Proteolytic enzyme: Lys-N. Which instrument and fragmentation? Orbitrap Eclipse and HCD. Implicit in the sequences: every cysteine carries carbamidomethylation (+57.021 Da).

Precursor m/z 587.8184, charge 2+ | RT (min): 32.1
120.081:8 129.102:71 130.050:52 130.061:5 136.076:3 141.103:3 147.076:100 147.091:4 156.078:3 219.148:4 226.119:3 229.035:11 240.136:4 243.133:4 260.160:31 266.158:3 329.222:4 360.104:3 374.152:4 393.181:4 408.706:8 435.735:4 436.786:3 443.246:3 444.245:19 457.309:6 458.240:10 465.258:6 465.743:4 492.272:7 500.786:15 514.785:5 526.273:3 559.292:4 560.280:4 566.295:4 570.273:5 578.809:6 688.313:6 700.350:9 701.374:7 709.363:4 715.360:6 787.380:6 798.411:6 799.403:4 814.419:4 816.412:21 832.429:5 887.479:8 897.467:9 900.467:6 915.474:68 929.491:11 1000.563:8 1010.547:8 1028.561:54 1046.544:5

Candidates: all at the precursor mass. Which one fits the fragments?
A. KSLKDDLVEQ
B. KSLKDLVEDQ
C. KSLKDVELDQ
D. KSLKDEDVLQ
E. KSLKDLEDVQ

Select D (KSLKDEDVLQ). Ion matches (b and y): 6 for A, 6 for B, 6 for C, 12 for D and 8 for E.

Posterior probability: 0.99
Ion assignments:
y1	147.076
y2	260.160
y9	1046.544
b3	329.222
b4	457.309
b6	701.374
b7	816.412
b7^2	408.706
b8	915.474
b8^2	458.240
b9	1028.561
b9^2	514.785
y1-17	130.050
y2-17	243.133
b7-18	798.411
b8-18	897.467
b9-18	1010.547
a8	887.479
a9	1000.563
precursor-18^2	578.809
internal-DED	360.104
internal-SLKD	444.245